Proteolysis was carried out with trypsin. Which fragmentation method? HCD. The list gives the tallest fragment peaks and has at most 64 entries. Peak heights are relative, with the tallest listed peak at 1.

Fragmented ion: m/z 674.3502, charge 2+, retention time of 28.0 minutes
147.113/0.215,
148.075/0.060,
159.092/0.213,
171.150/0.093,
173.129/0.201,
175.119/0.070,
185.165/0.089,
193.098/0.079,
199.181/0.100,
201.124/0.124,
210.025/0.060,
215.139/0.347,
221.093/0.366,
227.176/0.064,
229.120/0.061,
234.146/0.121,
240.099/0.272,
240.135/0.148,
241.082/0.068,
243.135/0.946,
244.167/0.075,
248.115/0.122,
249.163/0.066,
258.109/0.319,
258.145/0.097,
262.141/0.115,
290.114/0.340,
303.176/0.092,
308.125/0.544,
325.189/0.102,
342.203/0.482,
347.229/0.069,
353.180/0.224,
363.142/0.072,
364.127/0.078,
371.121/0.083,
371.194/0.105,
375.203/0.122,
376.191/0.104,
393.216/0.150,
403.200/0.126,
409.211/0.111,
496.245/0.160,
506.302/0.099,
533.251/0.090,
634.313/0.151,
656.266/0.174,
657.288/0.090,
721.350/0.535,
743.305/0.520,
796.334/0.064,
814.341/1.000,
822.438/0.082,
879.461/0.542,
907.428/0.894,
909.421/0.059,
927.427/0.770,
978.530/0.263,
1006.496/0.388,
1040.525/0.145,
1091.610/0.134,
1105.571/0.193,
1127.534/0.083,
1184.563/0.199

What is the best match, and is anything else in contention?
LEVVWSTTEQR
ID confidence: very strong
Close rivals: none found

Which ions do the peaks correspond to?
b2 (243.135), y7 (907.428), y6 (721.350), b3 (342.203), y8 (1006.496), a2 (215.139), Imm-W (159.092), y9 (1105.571), y5 (634.313), y2 (303.176), y1 (175.119)
Probable co-eluting peptide: YGSLLASC[Carbamidomethyl]SFDK/2 at m/z 674.32, with y1 (147.113), b2 (221.093), y2 (262.141), b3 (308.125), y3 (409.211), y4 (496.245), y6 (743.305), y7 (814.341), y8 (927.427), y10 (1127.534), y11 (1184.563)